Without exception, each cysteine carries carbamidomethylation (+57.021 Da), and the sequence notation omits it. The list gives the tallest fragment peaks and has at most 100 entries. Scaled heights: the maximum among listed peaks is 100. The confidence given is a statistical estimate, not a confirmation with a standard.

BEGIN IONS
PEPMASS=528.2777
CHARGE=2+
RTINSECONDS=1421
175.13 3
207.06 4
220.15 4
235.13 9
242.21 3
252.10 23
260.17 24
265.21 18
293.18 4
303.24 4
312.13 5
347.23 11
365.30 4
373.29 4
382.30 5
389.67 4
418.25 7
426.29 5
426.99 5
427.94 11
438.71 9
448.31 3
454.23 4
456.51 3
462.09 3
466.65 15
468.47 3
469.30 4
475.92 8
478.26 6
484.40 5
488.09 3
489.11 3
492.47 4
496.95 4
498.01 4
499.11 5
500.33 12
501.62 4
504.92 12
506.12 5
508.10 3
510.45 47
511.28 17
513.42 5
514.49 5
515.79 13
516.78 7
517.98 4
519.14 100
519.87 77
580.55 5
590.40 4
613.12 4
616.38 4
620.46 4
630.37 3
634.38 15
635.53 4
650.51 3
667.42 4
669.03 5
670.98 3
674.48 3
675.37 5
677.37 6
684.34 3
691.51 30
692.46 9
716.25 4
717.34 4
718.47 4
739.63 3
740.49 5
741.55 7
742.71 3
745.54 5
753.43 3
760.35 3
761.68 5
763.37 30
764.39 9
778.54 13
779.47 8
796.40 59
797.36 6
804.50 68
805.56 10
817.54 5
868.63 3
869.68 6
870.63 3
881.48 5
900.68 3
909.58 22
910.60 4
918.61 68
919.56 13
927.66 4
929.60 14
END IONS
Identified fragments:
260.17 y2 +IK
590.40 y5 +NSE
691.51 y6 +T
804.50 y7 +L
918.61 y8 +N
252.10 b2 +HN
365.30 b3 +L
667.42 b6 +TNS
796.40 b7 +E
909.58 b8 +I
235.13 b2-NH3
347.23 b3-H2O
448.31 b4-H2O
778.54 b7-H2O
519.14 prec-H2O²⁺
692.46 y6 M+1
797.36 b7 M+1
805.56 y7 M+1
910.60 b8 M+1
919.56 y8 M+1
Assignment: HNLTNSEIK
Confidence: 0.99
Other possibilities: nothing close
Modifications: none
Elemental formula: C44H74N14O16
Monoisotopic mass: 1054.5407 Da
Precursor mass error: +0.1 ppm
Intensity explained: 45%
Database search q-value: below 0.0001
Species: Staphylococcus aureus
Precursor neutral mass: 1054.541 Da
Residues whose order the peaks leave open: N5-S6

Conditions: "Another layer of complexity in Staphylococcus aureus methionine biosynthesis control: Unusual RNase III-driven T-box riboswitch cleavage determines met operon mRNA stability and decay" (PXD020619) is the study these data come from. Organism: Staphylococcus aureus subsp. aureus str. Newman. For digestion, trypsin was used. The spectra were recorded with CID fragmentation. Fragment masses are of low resolution, good to about 0.5 m/z.